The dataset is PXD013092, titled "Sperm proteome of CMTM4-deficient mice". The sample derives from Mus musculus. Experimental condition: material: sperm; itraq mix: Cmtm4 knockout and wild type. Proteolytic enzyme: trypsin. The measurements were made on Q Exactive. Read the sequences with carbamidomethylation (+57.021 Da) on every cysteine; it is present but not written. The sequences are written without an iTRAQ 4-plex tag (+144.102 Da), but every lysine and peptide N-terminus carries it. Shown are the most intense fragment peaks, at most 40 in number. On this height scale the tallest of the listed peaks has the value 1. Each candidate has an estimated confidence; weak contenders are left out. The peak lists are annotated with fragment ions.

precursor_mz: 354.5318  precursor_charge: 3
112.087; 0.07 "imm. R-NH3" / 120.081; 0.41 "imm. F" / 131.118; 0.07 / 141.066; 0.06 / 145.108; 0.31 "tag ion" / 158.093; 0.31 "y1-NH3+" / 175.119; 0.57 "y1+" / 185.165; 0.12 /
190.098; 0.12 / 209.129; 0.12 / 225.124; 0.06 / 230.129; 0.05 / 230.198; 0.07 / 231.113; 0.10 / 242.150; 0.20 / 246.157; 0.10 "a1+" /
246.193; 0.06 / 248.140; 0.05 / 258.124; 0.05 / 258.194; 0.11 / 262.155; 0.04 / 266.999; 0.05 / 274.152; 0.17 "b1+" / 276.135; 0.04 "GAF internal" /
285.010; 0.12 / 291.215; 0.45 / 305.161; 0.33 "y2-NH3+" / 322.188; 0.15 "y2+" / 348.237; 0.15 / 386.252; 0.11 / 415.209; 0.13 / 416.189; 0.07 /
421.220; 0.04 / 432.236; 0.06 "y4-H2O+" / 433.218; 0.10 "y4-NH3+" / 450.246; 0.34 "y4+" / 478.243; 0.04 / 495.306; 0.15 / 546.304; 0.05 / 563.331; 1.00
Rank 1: EIQPGAFR
Estimated confidence: fairly high, 95%
Lower-ranked matches: -
Molecular formula: C45[13C]3H76N13[15N]O13
Monoisotopic mass: 1060.5787 Da
Explained intensity: 45%
Bond coverage: 4 of 7
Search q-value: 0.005
From protein: Peroxidasin homolog (Pxdn, Q3UQ28)